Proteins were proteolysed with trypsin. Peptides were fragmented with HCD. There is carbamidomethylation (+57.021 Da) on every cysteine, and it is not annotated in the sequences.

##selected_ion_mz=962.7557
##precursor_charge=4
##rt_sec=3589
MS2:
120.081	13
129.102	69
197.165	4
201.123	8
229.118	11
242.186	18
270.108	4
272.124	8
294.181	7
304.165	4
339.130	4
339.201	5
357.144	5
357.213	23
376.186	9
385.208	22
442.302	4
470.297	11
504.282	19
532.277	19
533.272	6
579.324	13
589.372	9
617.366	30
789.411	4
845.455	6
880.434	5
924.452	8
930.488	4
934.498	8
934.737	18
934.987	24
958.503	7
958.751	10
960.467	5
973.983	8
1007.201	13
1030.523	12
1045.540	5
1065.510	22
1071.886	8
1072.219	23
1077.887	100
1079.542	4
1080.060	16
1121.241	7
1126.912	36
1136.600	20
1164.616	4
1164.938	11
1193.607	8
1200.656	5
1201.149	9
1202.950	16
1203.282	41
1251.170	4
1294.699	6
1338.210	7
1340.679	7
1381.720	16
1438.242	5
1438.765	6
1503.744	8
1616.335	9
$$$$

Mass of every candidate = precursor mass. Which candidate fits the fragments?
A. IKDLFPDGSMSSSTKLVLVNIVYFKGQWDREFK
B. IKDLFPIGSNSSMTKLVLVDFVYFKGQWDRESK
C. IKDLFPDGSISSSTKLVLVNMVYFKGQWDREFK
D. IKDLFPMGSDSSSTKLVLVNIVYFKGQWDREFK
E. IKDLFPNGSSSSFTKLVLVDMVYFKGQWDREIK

C, that is, IKDLFPDGSISSSTKLVLVNMVYFKGQWDREFK. For the b and y ions, the match counts are 19 for A, 11 for B, 29 for C, 18 for D and 12 for E.

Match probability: 99%
Fragment assignments: immonium F (120.08), y1-H2O (129.10), internal SI (201.12), internal DL (229.12), b2 (242.19), internal PDG (270.11), y2 (294.18), b3-H2O (339.20), b3 (357.21), internal DLF (376.19), a4 (442.30), b4 (470.30), internal KDLF (504.28), y4 (579.32), a5 (589.37), b5 (617.37), b16²⁺ (845.46), y6 (880.43), y14²⁺ (924.45), p-NH3⁴⁺ (958.50), p-NH3⁴⁺ M+1 (958.75), y15²⁺ (973.98), y26³⁺ (1007.20), y16²⁺ (1030.52), y27³⁺ (1045.54), y8 (1065.51), y28³⁺ (1077.89), y17²⁺ (1080.06), y29³⁺ (1126.91), y18²⁺ (1136.60), y30³⁺ (1164.62), y9 (1193.61), y19²⁺ (1200.66), y19²⁺ M+1 (1201.15), y31³⁺ (1202.95), y31³⁺ M+1 (1203.28), y20²⁺ (1251.17), y21²⁺ (1294.70), y22²⁺ (1338.21), y10 (1340.68), y23²⁺ (1381.72), y11 (1503.74), y28²⁺ (1616.34)